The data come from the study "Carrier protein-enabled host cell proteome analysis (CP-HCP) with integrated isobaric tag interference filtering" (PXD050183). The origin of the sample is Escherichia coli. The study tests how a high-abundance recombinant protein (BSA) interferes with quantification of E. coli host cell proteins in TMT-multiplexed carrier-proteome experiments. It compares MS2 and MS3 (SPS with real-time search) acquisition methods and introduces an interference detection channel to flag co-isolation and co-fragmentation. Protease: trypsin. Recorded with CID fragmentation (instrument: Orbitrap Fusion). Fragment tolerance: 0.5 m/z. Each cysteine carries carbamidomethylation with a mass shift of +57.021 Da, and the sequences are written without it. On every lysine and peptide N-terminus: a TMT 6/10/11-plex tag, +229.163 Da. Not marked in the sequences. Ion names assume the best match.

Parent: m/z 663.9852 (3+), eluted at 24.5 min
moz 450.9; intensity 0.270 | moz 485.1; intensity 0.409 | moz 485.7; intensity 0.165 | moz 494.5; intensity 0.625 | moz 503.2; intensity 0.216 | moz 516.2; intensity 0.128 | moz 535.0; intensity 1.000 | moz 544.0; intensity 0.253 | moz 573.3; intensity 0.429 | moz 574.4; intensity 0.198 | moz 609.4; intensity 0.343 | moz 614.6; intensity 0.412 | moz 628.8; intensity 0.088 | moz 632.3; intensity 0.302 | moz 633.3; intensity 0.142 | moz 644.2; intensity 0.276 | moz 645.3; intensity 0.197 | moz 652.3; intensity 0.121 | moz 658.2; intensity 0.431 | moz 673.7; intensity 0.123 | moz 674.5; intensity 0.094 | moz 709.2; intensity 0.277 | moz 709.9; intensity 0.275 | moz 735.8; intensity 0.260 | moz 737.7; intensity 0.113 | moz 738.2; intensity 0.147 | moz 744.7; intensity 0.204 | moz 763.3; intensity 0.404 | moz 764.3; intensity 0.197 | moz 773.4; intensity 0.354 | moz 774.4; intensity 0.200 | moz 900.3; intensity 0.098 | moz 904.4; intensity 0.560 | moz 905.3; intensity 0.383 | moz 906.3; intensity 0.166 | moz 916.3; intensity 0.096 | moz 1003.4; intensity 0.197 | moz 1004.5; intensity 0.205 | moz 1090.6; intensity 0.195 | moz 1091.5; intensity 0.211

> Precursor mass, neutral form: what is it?
Taking the proton mass 1.00728 off the m/z and then multiplying by 3 gives 1988.934 Da.

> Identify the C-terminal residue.
Arginine, written R.

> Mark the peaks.
450.9: b6 2+, 494.5: b7 2+, 503.2: b3, 516.2: y4, 535.0: y14 3+ or b8-H2O 2+, 544.0: b8 2+, 573.3: y5, 574.4: y5 isotope, 609.4: b9 2+, 614.6: y11 2+, 632.3: b4, 633.3: b4 isotope, 644.2: y6, 658.2: precursor-H2O 3+, 673.7: b10 2+, 709.2: b11 2+, 738.2: b12 2+, 744.7: y13 2+, 763.3: b5, 764.3: b5 isotope, 773.4: y7, 774.4: y7 isotope, 900.3: b6, 904.4: y8, 905.3: y8 isotope, 1003.4: y9, 1090.6: y10

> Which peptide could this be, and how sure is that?
TGDEMHSVMEAGPMLR, secure, 99%

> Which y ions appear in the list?
y4, y5, y6, y7, y8, y9, y10, y11 and y13.